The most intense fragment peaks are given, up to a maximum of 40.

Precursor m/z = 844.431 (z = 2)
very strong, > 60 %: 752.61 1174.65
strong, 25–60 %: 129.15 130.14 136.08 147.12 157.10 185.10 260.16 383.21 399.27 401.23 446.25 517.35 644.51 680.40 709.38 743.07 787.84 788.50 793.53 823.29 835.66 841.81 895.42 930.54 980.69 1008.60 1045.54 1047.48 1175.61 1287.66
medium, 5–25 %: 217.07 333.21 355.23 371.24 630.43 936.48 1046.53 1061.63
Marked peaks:
y1 +K 147.12
y2 +L 260.16
y4 +QE 517.35
y5 +Y 680.40
y6 +I 793.53
y7 +H 930.54
y8 +D 1045.54
y9 +E 1174.65
y10 +I 1287.66
y10(2+) 644.51
y12(2+) +SE 752.61
y13(2+) +A 787.84
b2 +LA 185.10
b4 +SE 401.23
b8 895.42
b9 +I 1008.60
y1-18 129.15
y3-18 371.24
b4-18 383.21
a2 157.10
p-18(2+) 835.66
Y immonium 136.08
y8+i 1046.53
y9+i 1175.61
Top candidate: LASEIEDHIYQELK (99%)
Modifications: none | Chemical formula: C75H118N18O26 | Theoretical neutral mass: 1686.8465 Da | Explained intensity: 69% | Cleavages seen: 11 of 13 | Protein's organism: Mus musculus

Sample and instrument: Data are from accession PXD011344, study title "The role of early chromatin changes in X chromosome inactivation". Sample organism: Mus musculus. Sample conditions: strain: TX1072 female embryonic stem cell line or derived clone; material: embryonic stem cell nuclear extract; extract: anti-FLAG immunoprecipitation, on-bead digest. The digestion used trypsin. For these measurements the instrument was Orbitrap Fusion and fragmentation was done by HCD. Fragment tolerance: 0.5 m/z.